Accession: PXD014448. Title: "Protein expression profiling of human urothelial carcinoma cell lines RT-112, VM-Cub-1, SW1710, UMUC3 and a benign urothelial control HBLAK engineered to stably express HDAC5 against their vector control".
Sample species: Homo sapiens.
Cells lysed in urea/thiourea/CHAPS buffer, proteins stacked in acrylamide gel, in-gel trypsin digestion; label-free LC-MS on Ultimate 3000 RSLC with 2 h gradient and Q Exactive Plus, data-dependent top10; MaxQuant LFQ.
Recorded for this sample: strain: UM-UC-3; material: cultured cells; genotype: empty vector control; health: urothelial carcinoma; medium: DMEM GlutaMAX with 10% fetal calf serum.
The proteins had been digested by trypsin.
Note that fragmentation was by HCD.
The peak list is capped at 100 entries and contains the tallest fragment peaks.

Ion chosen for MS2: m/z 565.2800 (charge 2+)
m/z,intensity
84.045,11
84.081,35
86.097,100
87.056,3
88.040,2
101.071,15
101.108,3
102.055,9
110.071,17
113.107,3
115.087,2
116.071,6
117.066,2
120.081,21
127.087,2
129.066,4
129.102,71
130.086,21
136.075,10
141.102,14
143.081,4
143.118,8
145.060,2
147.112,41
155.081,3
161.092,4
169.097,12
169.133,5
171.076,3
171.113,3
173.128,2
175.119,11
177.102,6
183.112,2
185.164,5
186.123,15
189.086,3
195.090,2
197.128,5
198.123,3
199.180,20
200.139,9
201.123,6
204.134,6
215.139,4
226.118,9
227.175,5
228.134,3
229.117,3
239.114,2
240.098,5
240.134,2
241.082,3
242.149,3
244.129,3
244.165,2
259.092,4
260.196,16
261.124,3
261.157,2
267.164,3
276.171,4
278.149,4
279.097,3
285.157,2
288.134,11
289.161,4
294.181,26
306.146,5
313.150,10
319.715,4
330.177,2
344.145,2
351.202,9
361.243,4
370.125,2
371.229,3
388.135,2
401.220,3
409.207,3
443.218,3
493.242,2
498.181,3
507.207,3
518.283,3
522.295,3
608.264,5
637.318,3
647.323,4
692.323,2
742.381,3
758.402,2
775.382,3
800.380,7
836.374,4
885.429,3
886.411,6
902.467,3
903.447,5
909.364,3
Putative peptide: SGK(cam)YDLDFK
Chance of being right: 0.50
Could also be: (cam)-SGKYDLDFK (0.35)
These differ only in where the modification sits.
Protein: Alpha-enolase (ENO1, P06733)
Protein positions: 254-262
Species: Homo sapiens
Annotation for the first candidate: {"imm K-NH3": 84.08, "imm L/I": 86.10, "imm D": 88.04, "imm K": 101.11, "a2": 117.07, "imm F": 120.08, "y1-H2O": 129.10, "y1-NH3": 130.09, "imm Y": 136.08, "b2": 145.06, "y1": 147.11, "y2-H2O": 276.17, "y2": 294.18, "b3-NH3": 313.15, "b3": 330.18, "int DLD": 344.15, "y3": 409.21, "b4": 493.24, "int YDLD": 507.21, "y4": 522.30, "b5": 608.26, "y5": 637.32, "y6": 800.38, "b7": 836.37}